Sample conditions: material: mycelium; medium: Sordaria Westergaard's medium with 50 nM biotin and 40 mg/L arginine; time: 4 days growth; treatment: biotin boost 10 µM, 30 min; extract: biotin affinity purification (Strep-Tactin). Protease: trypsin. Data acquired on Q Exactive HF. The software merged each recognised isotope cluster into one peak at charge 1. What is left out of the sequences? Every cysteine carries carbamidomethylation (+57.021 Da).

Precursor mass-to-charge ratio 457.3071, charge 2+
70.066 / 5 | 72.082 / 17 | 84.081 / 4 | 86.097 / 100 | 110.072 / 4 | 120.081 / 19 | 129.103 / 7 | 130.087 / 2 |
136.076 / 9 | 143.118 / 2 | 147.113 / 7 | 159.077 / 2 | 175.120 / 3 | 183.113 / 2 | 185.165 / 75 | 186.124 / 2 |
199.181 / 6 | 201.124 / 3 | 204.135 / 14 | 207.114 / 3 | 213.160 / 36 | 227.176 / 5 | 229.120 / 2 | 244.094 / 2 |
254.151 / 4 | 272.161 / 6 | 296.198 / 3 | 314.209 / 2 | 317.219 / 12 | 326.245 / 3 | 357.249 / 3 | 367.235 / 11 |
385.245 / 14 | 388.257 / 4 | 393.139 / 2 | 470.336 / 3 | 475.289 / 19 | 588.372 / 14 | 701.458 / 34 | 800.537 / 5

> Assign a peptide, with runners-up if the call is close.
1) IVLLSAIGK - 0.99

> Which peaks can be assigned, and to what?
86.10 (immonium L/I); 185.17 (a2); 213.16 (b2); 701.46 (y7); 475.29 (y5); 72.08 (immonium V); 385.25 (LLSA internal); 204.14 (y2); 588.37 (y6); 317.22 (y3); 147.11 (y1); 129.10 (y1-H2O); 199.18 (LL-CO internal); 272.16 (LSA internal); 227.18 (LL internal); 254.15 (LSA-H2O internal); 388.26 (y4); 84.08 (immonium K-NH3); 326.25 (b3); 296.20 (LLS-H2O internal); 201.12 (LS internal); 130.09 (y1-NH3); 159.08 (SA internal); 186.12 (y2-H2O); 183.11 (LS-H2O internal); 314.21 (LLS internal)

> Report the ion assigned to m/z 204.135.
m/z 204.135 is due to y2, that is, the last 2 residues (GK), charge 1+.

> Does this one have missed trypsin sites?
It has none.